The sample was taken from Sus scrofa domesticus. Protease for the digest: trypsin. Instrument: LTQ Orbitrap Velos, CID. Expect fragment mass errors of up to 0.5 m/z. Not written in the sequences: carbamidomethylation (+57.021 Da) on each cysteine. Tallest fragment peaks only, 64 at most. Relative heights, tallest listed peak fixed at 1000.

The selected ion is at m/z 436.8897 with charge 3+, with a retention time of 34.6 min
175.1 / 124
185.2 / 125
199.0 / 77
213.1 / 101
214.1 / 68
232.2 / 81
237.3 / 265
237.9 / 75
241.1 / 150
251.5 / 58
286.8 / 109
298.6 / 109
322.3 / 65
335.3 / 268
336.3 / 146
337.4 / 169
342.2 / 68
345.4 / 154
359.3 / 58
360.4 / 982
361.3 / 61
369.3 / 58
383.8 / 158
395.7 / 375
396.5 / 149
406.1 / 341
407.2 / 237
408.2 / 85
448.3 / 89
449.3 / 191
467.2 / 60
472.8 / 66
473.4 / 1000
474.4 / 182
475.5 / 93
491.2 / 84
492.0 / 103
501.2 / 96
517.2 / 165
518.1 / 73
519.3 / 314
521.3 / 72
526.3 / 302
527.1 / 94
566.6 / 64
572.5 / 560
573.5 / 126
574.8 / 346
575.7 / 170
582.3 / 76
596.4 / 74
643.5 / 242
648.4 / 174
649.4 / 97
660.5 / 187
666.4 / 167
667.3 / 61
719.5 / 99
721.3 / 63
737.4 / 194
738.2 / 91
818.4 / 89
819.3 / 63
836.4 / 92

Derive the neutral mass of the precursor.
Mass (neutral) 1307.647 Da, computed as (m/z − 1.00728) × 3.

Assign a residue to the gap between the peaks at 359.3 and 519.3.
A residue mass of 160.0, that of cysteine (C) with carbamidomethylation, matches the observed gap of 160.0.

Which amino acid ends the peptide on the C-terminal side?
That is lysine (K).

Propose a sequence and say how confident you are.
CPTCFAVLGRK
Confidence: 0.99

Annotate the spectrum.
- y4++, 237.3
- y5++, 286.8
- y6++, 322.3
- b3, 359.3
- y3, 360.4
- y3 M+1, 361.3
- b6++, 369.3
- y7++, 395.7
- y4, 473.4
- y4 M+1, 474.4
- b4-H2O, 501.2
- b4, 519.3
- y9++, 526.3
- y5, 572.5
- y5 M+1, 573.5
- y10++, 574.8
- y6, 643.5
- b5-H2O, 648.4
- b5-H2O M+1, 649.4
- b5, 666.4
- b5 M+1, 667.3
- b6, 737.4
- b6 M+1, 738.2
- b7-H2O, 818.4
- b7, 836.4

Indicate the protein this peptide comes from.
UPAR/Ly6 domain-containing protein (A0A8D0KAB6), residues 54 to 64 (other genes whose proteins hold it: 1).

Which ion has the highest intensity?
The peak at m/z 473.4 belongs to y4, i.e. the last 4 residues (LGRK), charge 1+.

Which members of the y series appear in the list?
y3, y4, y5, y6, y7, y9 and y10.

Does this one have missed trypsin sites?
The number of missed sites is 1: after R10.